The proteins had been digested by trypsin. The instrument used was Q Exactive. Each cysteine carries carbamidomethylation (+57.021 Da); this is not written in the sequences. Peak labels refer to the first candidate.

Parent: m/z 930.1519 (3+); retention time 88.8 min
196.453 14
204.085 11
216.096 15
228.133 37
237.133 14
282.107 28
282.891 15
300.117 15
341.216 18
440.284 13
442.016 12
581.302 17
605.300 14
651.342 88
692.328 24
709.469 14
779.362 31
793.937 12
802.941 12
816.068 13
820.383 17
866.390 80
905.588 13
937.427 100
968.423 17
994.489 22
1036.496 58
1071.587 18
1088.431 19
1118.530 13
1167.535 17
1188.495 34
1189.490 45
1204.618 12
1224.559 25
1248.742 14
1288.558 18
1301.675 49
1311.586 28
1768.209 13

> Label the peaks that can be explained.
y6 at 605.300; y7 at 692.328; y8 at 779.362; y9 at 866.390; y10 at 937.427; y11 at 1036.496; y12 at 1167.535; y13 at 1224.559; y14 at 1311.586; y23++ at 1118.530; b2 at 228.133; b3 at 341.216; b4 at 440.284; b6 at 709.469; b8 at 905.588; b11 at 1248.742; b16-NH3++ at 802.941; int. GAS at 216.096

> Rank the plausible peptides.
LNLVIRPVGER[Deamidated]TGASGMVASSSSSAQGR
P(correct): 90%